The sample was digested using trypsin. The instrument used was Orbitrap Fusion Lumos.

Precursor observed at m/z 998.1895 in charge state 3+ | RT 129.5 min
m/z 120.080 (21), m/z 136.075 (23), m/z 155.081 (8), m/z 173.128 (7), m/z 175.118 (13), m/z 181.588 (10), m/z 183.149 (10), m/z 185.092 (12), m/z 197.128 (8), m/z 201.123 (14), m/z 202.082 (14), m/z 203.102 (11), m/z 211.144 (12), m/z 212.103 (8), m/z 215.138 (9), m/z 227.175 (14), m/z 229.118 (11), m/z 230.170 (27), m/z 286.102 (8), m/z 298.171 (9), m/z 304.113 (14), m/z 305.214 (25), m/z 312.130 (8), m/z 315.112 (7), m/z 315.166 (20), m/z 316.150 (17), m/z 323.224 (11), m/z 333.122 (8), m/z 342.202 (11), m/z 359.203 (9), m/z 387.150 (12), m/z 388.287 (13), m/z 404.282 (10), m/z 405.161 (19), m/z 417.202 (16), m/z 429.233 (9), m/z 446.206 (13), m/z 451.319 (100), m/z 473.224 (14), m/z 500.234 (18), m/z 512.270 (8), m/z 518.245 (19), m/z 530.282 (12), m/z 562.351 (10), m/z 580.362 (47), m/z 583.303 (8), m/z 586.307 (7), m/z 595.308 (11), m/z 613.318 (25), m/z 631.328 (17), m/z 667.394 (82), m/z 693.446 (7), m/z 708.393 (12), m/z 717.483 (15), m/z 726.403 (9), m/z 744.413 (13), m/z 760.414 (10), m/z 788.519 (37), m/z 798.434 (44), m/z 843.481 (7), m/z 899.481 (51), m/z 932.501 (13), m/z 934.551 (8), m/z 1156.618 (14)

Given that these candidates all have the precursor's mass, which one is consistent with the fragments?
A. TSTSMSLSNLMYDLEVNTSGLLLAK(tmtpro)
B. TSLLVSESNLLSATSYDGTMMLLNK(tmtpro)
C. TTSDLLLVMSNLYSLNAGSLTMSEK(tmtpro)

Choice C, TTSDLLLVMSNLYSLNAGSLTMSEK(tmtpro). How many b and y ions match? 1 for A, 1 for B and 12 for C.

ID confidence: almost certain
Annotated peaks:
immonium Y: 136.075
SL-CO internal: 173.128
b2-H2O: 185.092
LT-H2O internal: 197.128
SL internal: 201.123
SN internal: 202.082
b2: 203.102
LT internal: 215.138
LL internal: 227.175
DL internal: 229.118
TSD-H2O internal: 286.102
TSD internal: 304.113
whole tag: 305.214
MSN-H2O internal: 315.112
SNL internal: 315.166
SDL internal: 316.150
MSN internal: 333.122
DLL internal: 342.202
b4-H2O: 387.150
b4: 405.161
SDLL internal: 429.233
MSNL internal: 446.206
y1: 451.319
b5-H2O: 500.234
b5: 518.245
y2-H2O: 562.351
y2: 580.362
b6-H2O: 613.318
b6: 631.328
y3: 667.394
b7-H2O: 726.403
b7: 744.413
y4: 798.434
b8: 843.481
y5: 899.481
y8: 1156.618